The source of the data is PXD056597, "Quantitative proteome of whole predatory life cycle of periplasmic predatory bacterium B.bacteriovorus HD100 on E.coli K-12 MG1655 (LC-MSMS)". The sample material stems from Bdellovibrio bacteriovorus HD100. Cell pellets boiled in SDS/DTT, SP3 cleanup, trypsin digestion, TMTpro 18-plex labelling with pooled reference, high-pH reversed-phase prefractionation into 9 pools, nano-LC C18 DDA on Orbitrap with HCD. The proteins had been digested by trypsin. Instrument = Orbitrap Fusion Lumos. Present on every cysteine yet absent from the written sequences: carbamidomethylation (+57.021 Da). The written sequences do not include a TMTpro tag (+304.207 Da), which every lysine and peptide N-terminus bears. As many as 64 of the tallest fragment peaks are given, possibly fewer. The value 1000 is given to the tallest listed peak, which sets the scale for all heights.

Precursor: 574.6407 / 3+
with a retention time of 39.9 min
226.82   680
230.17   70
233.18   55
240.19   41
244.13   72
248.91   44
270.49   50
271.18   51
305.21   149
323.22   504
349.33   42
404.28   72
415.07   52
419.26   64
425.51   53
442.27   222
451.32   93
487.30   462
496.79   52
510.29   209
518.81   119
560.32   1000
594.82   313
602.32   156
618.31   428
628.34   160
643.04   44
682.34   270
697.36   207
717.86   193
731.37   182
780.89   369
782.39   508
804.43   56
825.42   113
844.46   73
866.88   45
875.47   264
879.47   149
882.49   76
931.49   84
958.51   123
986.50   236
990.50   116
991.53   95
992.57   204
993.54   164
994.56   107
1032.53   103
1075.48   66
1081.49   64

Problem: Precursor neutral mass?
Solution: 1720.900 Da = 3 × (m/z − 1.00728).

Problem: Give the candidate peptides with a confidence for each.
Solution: NDRTSIEDQALR (confidence 99%)

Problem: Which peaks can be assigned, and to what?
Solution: y4 (487.30), b8^2 (618.31), y10^2 (594.82), b9^2 (682.34), b10^2 (717.86), y6 (731.37), y5 (602.32), cleaved tag (305.21), y9 (1032.53), y8 (931.49), y7 (844.46), b1 (419.26), y2-NH3 (271.18)

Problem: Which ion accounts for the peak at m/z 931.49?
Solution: The peak at m/z 931.49 comes from y8, that is, the last 8 residues (SIEDQALR), charge 1+.

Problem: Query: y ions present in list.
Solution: y4, y5, y6, y7, y8, y9 and y10.